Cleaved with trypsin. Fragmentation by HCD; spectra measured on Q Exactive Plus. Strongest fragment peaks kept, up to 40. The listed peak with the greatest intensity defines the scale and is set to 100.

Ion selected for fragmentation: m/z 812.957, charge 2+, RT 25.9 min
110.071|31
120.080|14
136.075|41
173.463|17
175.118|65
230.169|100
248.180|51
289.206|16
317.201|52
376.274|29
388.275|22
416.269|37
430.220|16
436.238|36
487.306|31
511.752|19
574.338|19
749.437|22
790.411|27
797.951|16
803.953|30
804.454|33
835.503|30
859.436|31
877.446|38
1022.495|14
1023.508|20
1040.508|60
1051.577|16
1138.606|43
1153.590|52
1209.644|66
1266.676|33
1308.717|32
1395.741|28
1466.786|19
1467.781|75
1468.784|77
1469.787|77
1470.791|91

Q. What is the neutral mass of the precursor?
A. Applying (m/z − 1.00728) × 2 yields 1623.899 Da.

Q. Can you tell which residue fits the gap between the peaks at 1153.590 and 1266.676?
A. The gap amounts to 113.086; the matching residue is leucine or isoleucine (L/I) at residue mass 113.084.

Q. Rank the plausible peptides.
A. [TMT6plex]-SVASSESYLLLAR
Confidence: 0.99

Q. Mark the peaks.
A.
136.075: imm. Y
175.118: y(1)+
230.169: tag ion
289.206: a(1)+
317.201: b(1)+
388.275: a(2)+
416.269: b(2)+
487.306: b(3)+
574.338: b(4)+
790.411: b(6)+
803.953: parent-H2O++
804.454: parent-H2O++ 13C
835.503: y(7)+
859.436: b(7)-H2O+
877.446: b(7)+
1022.495: b(8)-H2O+
1040.508: b(8)+
1051.577: y(9)+
1138.606: y(10)+
1153.590: b(9)+
1209.644: y(11)+
1266.676: b(10)+
1308.717: y(12)+